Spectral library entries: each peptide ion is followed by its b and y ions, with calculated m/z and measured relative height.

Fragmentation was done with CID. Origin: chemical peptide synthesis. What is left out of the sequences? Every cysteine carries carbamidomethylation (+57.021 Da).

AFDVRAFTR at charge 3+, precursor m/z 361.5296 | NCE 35
```
175.119/0.001 y(1)
212.121/0.001 y(3)(2+)
219.113/0.164 b(2)
247.640/0.001 y(4)(2+)
276.167/0.005 y(2)
295.158/0.009 b(5)(2+)
325.690/0.012 y(5)(2+)
330.677/0.003 b(6)(2+)
334.140/0.053 b(3)
375.224/0.251 y(6)(2+)
404.211/0.002 b(7)(2+)
432.738/1.000 y(7)(2+)
433.208/1.000 b(4)
454.735/0.001 b(8)(2+)
494.272/0.008 y(4)
506.272/0.243 y(8)(2+)
589.309/0.001 b(5)
660.346/0.001 b(6)
807.415/0.001 b(7)
```

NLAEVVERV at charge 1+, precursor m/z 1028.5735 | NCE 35
```
299.171/0.036 b(3)
403.230/0.052 y(3)
428.214/0.230 b(4)
502.298/0.325 y(4)
527.282/0.271 b(5)
601.367/0.918 y(5)
626.351/0.193 b(6)
730.409/0.068 y(6)
755.393/0.088 b(7)
801.446/0.132 y(7)
911.495/1.000 b(8)
914.531/0.147 y(8)
```

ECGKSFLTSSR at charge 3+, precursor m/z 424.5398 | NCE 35
```
175.095/0.025 y(3)(2+)
175.119/0.025 y(1)
225.619/0.213 y(4)(2+)
238.102/0.004 b(4)(2+)
262.151/0.080 y(2)
281.618/0.001 b(5)(2+)
282.161/0.110 y(5)(2+)
290.081/0.020 b(2)
347.102/0.013 b(3)
349.183/0.351 y(3)
355.152/0.011 b(6)(2+)
355.695/0.011 y(6)(2+)
399.211/0.035 y(7)(2+)
411.694/0.067 b(7)(2+)
450.231/1.000 y(4)
462.218/0.012 b(8)(2+)
463.259/0.034 y(8)(2+)
475.197/0.006 b(4)
491.769/0.218 y(9)(2+)
505.734/0.053 b(9)(2+)
549.250/0.013 b(10)(2+)
562.229/0.016 b(5)
563.315/0.151 y(5)
571.785/0.028 y(10)(2+)
709.297/0.006 b(6)
710.383/0.005 y(6)
797.415/0.001 y(7)
822.381/0.008 b(7)
```

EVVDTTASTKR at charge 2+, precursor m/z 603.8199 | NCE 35
```
175.119/0.032 y(1)
229.118/0.130 b(2)
303.214/0.034 y(2)
328.187/0.033 b(3)
332.193/0.018 y(6)(2+)
382.717/0.315 y(7)(2+)
404.262/0.086 y(3)
440.230/0.218 y(8)(2+)
443.214/0.075 b(4)
489.764/1.000 y(9)(2+)
491.294/0.287 y(4)
539.299/0.124 y(10)(2+)
544.261/0.053 b(5)
562.331/0.313 y(5)
645.309/0.026 b(6)
663.378/0.402 y(6)
716.346/0.022 b(7)
764.426/0.447 y(7)
803.378/0.009 b(8)
879.453/0.552 y(8)
904.426/0.005 b(9)
978.521/0.350 y(9)
1032.521/0.010 b(10)
1077.590/0.001 y(10)
```

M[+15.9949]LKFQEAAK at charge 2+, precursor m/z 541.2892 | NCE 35
```
218.150/0.116 y(2)
261.127/0.127 b(2)
289.187/0.234 y(3)
332.678/0.002 b(5)(2+)
347.182/0.089 y(6)(2+)
389.222/0.059 b(3)
397.199/0.046 b(6)(2+)
411.229/0.215 y(7)(2+)
418.230/0.115 y(4)
432.718/0.135 b(7)(2+)
467.771/0.098 y(8)(2+)
468.236/0.098 b(8)(2+)
536.290/0.034 b(4)
546.288/0.057 y(5)
664.349/0.051 b(5)
693.357/1.000 y(6)
793.391/0.197 b(6)
821.452/0.605 y(7)
864.428/0.133 b(7)
934.536/0.058 y(8)
935.466/0.300 b(8)
```

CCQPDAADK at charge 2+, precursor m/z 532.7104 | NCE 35
```
260.124/0.035 y(5)(2+)
262.140/0.059 y(2)
308.650/0.006 y(6)(2+)
321.069/0.376 b(2)
333.177/0.086 y(3)
372.680/0.006 y(7)(2+)
404.214/0.197 y(4)
449.127/0.358 b(3)
452.695/0.151 y(8)(2+)
519.241/0.241 y(5)
546.180/0.052 b(4)
616.294/1.000 y(6)
661.207/0.130 b(5)
732.244/0.113 b(6)
744.352/0.446 y(7)
803.281/0.142 b(7)
918.308/0.083 b(8)
```